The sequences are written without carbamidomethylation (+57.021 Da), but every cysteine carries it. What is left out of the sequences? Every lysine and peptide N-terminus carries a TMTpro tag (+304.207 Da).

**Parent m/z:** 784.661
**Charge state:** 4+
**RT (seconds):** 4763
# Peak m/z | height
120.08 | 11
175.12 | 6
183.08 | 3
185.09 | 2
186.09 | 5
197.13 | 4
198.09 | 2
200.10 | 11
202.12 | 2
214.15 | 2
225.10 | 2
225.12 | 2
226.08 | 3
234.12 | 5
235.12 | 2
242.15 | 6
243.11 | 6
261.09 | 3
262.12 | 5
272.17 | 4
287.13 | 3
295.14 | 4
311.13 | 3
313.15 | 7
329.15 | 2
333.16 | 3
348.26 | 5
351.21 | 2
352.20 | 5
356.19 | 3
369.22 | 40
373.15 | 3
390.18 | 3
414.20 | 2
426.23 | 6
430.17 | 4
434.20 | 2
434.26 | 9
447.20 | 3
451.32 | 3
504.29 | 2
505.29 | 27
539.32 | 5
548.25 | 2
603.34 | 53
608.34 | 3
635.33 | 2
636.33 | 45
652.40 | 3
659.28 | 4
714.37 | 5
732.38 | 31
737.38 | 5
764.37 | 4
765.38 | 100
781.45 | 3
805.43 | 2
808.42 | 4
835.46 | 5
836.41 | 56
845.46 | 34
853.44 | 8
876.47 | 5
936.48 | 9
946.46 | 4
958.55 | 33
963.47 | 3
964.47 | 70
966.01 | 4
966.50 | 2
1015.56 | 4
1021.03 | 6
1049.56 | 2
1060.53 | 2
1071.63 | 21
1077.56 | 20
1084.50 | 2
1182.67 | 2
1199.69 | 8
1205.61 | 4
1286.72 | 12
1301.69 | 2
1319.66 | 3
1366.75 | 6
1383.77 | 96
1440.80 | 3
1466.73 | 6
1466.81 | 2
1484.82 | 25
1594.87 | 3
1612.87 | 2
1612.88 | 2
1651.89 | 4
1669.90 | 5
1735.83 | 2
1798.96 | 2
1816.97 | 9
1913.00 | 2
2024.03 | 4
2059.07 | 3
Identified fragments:
- y1 +R, 175.12
- y2 +P, 272.17
- y3 +P, 369.22
- y5 +PH, 603.34
- y6 +E, 732.38
- y7 +I, 845.46
- y8 +L, 958.55
- y9 +L, 1071.63
- y10 +Q, 1199.69
- y11 +S, 1286.72
- y12 +P, 1383.77
- y13 +T, 1484.82
- y14 +Q, 1612.88
- y15 +G, 1669.90
- y15(2+), 835.46
- y16 +F, 1816.97
- y17(2+) +N, 966.01
- y18 +Q, 2059.07
- b1 +E, 434.26
- b2 +A, 505.29
- b3 +M, 636.33
- b4 +E, 765.38
- b5 +A, 836.41
- b6 +Q, 964.47
- b7 +I, 1077.56
- b8 +Q, 1205.61
- b9 +N, 1319.66
- b10 +F, 1466.73
- y3-H2O, 351.21
- y3-NH3, 352.20
- y6-H2O, 714.37
- y10-NH3, 1182.67
- y12-NH3, 1366.75
- y13-H2O, 1466.81
- y14-H2O, 1594.87
- y15-H2O, 1651.89
- y16-H2O, 1798.96
- y17-H2O, 1913.00
- y18-H2O(2+), 1021.03
- b6-H2O, 946.46
- b7-NH3, 1060.53
- b13-NH3, 1735.83
- a3, 608.34
- a4, 737.38
- a5, 808.42
- a6, 936.48
- a7, 1049.56
- int. PS, 185.09
- int. GQ, 186.09
- int. AQ, 200.10
- int. QI-CO, 214.15
- int. NF-CO, 234.12
- int. PH, 235.12
- int. QI, 242.15
- int. QN, 243.11
- int. ME, 261.09
- int. NF, 262.12
- int. GQT, 287.13
- int. PSQ-H2O, 295.14
- int. EAQ-H2O, 311.13
- int. PSQ, 313.15
- int. EAQ, 329.15
- int. FGQ, 333.16
- int. IQN, 356.19
- int. QNF, 390.18
- int. QTPS, 414.20
- int. PSQL, 426.23
- int. FGQT, 434.20
- int. QNFG, 447.20
- int. PSQLL, 539.32
- int. PSQLLI, 652.40
- imm. F, 120.08
Shortlist:
1) EAMEAQIQNFGQTPSQLLIEPHPPR - confident
Calculated mass: 3134.6144 Da; Intensity explained: 91%; Taxon: Rattus norvegicus; Residues the ladder does not order: P21-H22

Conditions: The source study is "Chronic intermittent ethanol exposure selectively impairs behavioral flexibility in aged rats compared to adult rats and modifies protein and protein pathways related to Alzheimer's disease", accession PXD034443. Source species: Rattus norvegicus. Sample details: material: hippocampus; time: aged (70 weeks old at start); tmt mix: ethanol gavage and water gavage rats; fraction: 23. Protease for the digest: trypsin. For these measurements the instrument was Q Exactive HF.